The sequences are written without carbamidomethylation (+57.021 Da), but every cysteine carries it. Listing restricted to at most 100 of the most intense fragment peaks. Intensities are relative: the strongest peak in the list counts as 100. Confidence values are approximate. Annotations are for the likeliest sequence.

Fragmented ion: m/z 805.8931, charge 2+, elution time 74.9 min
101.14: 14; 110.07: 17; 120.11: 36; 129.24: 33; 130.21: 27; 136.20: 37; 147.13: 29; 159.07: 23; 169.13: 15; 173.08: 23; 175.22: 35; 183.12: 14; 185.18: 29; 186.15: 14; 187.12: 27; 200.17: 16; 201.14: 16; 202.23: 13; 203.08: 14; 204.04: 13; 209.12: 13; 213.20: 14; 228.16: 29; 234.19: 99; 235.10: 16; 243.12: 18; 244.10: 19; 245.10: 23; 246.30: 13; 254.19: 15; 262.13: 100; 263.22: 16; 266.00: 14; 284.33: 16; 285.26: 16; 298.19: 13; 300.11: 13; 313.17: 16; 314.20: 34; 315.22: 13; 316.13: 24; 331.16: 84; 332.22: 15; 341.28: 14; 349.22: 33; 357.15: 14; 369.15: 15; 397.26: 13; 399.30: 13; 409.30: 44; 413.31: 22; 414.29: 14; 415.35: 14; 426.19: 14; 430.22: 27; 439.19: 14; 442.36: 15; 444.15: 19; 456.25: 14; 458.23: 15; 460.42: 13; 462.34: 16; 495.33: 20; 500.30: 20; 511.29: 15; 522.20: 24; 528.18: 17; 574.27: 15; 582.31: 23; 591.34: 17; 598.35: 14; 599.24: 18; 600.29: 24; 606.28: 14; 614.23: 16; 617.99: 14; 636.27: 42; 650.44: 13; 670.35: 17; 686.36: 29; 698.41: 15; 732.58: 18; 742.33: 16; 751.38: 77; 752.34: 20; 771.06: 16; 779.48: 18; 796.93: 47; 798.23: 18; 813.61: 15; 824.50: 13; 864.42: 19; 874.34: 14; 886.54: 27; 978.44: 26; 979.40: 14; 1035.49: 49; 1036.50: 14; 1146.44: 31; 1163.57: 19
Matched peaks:
y1: 147.13
y3: 409.30
y4: 522.20
y5: 636.27
y6: 751.38
y7: 864.42
y8: 978.44
y9: 1035.49
y10: 1163.57
y10^2: 582.31
b3: 349.22
b3-18: 331.16
b4-18: 430.22
a2: 234.19
b2-18 or y2-18: 244.10
b2-17 or y2-17: 245.10
y2 or b2: 262.13
precursor-18^2: 796.93
immonium F: 120.11
y6 13C: 752.34
y8 13C: 979.40
y9 13C: 1036.50
Best candidate: NFSVQGNIN[+0.9840]NLFDK - 95%
Modifications: deamidation on N9; Error: -1.2 ppm; Cleavages seen: 10 of 13; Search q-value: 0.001; Precursor neutral mass: 1609.772 Da

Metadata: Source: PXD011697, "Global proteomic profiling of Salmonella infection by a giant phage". Sample details: organism: Salmonella enterica serovar Typhimurium; material: cells; medium: M9CA medium with glucose. The digesting enzyme was trypsin. Recorded on Orbitrap Fusion Lumos. The fragment scans are low resolution (about ±0.5 m/z).